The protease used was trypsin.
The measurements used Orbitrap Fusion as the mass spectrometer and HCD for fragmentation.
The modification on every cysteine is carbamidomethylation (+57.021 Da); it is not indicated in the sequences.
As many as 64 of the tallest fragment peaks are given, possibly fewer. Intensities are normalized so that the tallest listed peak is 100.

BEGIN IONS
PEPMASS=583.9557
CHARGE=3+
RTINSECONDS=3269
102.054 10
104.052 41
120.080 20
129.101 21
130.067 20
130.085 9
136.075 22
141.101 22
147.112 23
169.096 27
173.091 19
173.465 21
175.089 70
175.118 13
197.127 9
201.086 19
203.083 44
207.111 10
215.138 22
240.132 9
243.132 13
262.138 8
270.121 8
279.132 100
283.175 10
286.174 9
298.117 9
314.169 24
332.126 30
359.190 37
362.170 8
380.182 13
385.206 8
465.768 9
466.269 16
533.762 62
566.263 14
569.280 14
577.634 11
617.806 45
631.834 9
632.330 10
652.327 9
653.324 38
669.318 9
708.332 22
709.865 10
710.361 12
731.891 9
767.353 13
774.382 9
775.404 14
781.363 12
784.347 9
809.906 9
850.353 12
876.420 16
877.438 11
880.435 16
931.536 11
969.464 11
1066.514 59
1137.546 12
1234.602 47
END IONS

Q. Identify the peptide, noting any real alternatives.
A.
  MAEIAPAPGKDFYPDK (99%)

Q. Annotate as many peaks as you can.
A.
- imm(E), 102.054
- imm(M), 104.052
- imm(F), 120.080
- y_1-H2O, 129.101
- y_1-NH3, 130.085
- imm(Y), 136.075
- int. AP-CO, 141.101
- y_1, 147.112
- int. AP, 169.096
- int. AE-CO, 173.091
- a_2, 175.089
- int. AE, 201.086
- b_2, 203.083
- int. EI-CO, 215.138
- int. APA, 240.132
- int. EI, 243.132
- y_2, 262.138
- int. PGK, 283.175
- int. AEI, 314.169
- b_3, 332.126
- y_3, 359.190
- int. AEIA, 385.206
- y_9^2+, 533.762
- y_10^2+, 569.280
- y_11^2+, 617.806
- y_12^2+, 653.324
- y_5, 669.318
- int. PGKDFY, 708.332
- y_13^2+, 709.865
- y_13^2+ isotope, 710.361
- y_14^2+, 774.382
- y_6, 784.347
- y_15^2+, 809.906
- y_8, 969.464
- y_9, 1066.514
- y_10, 1137.546
- y_11, 1234.602

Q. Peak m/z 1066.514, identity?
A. m/z 1066.514 is y_9: the last 9 residues (PGKDFYPDK), charge 1+.

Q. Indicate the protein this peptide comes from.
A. Filamin-A-like isoform X2 (ROHU_022969, A0A498MUQ8), residues 635 to 650; the same sequence is also encoded elsewhere (other genes: 1).

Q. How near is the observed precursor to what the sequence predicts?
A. That is an error of +0.5 ppm, since the calculated m/z is 583.9554.